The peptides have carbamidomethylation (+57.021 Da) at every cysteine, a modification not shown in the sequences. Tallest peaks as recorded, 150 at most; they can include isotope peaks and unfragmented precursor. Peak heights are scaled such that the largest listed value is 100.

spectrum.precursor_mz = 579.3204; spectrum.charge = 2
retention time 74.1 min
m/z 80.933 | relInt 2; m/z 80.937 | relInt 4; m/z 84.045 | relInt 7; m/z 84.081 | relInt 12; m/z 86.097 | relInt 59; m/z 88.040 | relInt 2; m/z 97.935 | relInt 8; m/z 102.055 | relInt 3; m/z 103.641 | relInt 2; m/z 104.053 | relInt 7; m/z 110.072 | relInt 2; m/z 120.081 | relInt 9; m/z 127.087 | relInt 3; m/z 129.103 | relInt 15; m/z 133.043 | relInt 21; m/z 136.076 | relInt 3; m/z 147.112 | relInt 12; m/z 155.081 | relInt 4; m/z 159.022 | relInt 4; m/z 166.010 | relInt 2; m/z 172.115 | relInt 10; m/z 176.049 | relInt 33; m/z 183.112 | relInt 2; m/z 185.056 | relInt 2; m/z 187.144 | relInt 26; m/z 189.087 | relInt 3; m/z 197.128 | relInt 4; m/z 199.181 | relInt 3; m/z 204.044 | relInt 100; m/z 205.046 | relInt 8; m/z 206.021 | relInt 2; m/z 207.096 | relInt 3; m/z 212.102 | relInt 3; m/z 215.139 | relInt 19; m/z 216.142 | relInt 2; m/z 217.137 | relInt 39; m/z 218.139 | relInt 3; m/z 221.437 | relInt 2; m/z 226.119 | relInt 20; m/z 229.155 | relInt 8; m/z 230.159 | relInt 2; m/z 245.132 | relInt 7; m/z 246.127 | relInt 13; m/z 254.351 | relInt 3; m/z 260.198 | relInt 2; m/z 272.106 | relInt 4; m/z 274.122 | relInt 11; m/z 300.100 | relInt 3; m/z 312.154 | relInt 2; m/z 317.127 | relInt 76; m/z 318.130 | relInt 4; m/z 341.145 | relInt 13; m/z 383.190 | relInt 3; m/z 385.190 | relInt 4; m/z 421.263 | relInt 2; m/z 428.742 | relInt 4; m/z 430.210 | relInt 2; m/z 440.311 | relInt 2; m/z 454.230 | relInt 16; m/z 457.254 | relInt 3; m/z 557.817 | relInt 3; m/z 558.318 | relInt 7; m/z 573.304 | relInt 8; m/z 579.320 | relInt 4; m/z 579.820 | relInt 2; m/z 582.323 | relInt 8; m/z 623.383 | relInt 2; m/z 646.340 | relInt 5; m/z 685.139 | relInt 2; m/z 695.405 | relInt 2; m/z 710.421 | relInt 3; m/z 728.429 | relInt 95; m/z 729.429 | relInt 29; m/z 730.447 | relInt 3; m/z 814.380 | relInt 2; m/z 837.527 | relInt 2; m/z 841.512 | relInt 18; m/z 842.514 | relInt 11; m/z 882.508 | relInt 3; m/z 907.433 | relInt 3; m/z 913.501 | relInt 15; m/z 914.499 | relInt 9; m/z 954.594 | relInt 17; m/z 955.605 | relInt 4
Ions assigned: y1 +K at 147.112, y6 at 728.429, y7 +I at 841.512, y7²⁺ at 421.263, y8 +I at 954.594, b1 +[+43.0058]-C at 204.044, b2 +I at 317.127, b3 +I at 430.210, y1-H2O at 129.103, y6-H2O at 710.421, a1 at 176.049, precursor²⁺ at 579.320, int. PN at 212.102, int. PNE at 341.145, int. IPNE at 454.230, int. PNELK at 582.323, E-H2O immonium at 84.045, K-NH3 immonium at 84.081, L/I immonium at 86.097, E immonium at 102.055, C(cam) immonium at 133.043, b1 M+1 at 205.046, b2 M+1 at 318.130, precursor²⁺ M+1 at 579.820, y6 M+1 at 729.429, y7 M+1 at 842.514, y8 M+1 at 955.605
Potential peptides:
  [+43.0058]-CIIPNELKK 0.90
Modifications: carbamylation on the N-terminus
Formula: C50H88N14O15S
Matched intensity: 63%
Bond coverage: 4 of 8
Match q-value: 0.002
From protein: Myosin motor domain-containing protein (NEMVEDRAFT_v1g4553, A7RUF9)
Location: 141-149
Taxon: Nematostella vectensis
Measured neutral mass: 1156.626 Da
Residues the ladder does not order: P4-K8

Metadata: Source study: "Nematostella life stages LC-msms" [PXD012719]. Origin (species): Nematostella vectensis. Proteolysis: trypsin. Spectra were recorded on Q Exactive using HCD fragmentation.